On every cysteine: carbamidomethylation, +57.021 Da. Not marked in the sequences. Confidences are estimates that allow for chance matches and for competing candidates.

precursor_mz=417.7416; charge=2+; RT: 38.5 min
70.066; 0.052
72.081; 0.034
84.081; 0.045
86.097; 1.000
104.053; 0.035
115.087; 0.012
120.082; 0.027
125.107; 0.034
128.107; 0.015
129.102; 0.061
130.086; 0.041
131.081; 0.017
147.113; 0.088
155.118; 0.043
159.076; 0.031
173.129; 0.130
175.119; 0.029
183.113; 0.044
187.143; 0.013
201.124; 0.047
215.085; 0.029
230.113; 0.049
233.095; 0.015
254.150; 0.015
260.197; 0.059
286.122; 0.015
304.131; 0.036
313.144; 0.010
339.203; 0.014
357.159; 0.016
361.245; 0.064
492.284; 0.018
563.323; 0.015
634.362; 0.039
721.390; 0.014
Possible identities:
#1 LSAAMTLK [99%]
Modified residues: none
Theoretical neutral mass: 833.4681 Da
Error: +0.7 ppm
Share of listed intensity explained: 86%
Bonds covered: 7 of 7
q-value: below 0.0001
Measured neutral mass: 833.469 Da
Order not shown by the fragments: none
Labelled peaks:
y1	147.113
y2	260.197
y3	361.245
y4	492.284
y5	563.323
y6	634.362
y7	721.390
b2	201.124
y1-H2O	129.102
y1-NH3	130.086
b2-H2O	183.113
b3-H2O	254.150
a2	173.129
int(SA-CO)	131.081
int(SA)	159.076
int(MT-H2O)	215.085
int(SAA)	230.113
int(MT)	233.095
int(AMT-H2O)	286.122
int(AMT)	304.131
imm. K-NH3	84.081
imm. L/I	86.097
imm. M	104.053

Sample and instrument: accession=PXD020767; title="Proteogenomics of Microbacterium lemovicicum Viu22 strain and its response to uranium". Source organism: Microbacterium sp. LEw-1055. Proteins were cut into peptides with trypsin. Instrument used: Q Exactive HF.